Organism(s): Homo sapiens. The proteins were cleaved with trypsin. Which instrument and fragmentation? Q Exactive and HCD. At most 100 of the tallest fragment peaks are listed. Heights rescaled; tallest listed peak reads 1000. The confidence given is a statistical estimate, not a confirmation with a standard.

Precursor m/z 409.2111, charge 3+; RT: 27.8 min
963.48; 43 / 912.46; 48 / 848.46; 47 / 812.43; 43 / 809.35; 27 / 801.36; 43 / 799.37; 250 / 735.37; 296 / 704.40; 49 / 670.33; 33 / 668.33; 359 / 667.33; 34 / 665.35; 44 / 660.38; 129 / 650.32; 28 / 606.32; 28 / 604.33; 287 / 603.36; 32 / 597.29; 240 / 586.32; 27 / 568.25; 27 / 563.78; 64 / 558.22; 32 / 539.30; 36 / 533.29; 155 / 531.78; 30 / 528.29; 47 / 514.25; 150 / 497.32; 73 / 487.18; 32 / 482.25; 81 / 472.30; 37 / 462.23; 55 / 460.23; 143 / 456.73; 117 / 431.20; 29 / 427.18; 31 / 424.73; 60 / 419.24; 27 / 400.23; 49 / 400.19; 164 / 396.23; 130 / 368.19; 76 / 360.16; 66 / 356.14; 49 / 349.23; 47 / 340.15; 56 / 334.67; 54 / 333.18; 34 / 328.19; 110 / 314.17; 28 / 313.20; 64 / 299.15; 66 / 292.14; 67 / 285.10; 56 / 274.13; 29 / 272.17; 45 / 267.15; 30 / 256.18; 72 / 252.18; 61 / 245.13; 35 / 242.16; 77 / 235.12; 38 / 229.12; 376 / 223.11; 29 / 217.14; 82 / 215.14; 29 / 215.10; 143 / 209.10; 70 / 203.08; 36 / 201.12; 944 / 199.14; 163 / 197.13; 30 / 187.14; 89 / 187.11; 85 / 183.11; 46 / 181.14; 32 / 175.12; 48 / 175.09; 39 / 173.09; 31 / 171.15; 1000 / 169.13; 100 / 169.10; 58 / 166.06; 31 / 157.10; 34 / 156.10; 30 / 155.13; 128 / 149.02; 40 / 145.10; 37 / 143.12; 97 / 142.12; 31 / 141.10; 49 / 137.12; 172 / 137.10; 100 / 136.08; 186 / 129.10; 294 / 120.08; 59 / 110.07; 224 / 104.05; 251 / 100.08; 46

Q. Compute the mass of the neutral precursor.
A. 1224.611 Da, found by subtracting 1.00728 from the m/z and multiplying the difference by 3.

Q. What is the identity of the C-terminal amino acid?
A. K, that is, lysine.

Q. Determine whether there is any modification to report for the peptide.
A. Yes, as follows: oxidation on M8 and a heavy SILAC label on K11.

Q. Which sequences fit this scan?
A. VVDLMAHM(ox)ASK(+8) - firm

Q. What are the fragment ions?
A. 104.05 imm. M, 110.07 imm. H, 137.12 y1-H2O, 155.13 y1, 171.15 a2, 199.14 b2, 242.16 y2, 267.15 y5-CH4SO++, 299.15 y5++, 313.20 y3, 314.17 b3, 328.19 int VDL, 334.67 y6++, 340.15 int MAH, 356.14 int AHM(ox), 360.16 int DLM, 368.19 y7-CH4SO++, 396.23 y4-CH4SO, 400.19 y7++, 424.73 y8-CH4SO++, 427.18 int AHM(ox)A, 431.20 int DLMA, 456.73 y8++, 460.23 y4, 482.25 y9-CH4SO++, 487.18 int MAHM(ox), 514.25 y9++, 531.78 y10-CH4SO++, 533.29 y5-CH4SO, 563.78 y10++, 597.29 y5, 604.33 y6-CH4SO, 650.32 y6-H2O, 668.33 y6, 735.37 y7-CH4SO, 799.37 y7, 848.46 y8-CH4SO, 912.46 y8, 963.48 y9-CH4SO

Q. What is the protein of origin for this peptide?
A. Glyceraldehyde-3-phosphate dehydrogenase (GAPDH, P04406), residues 324 to 334.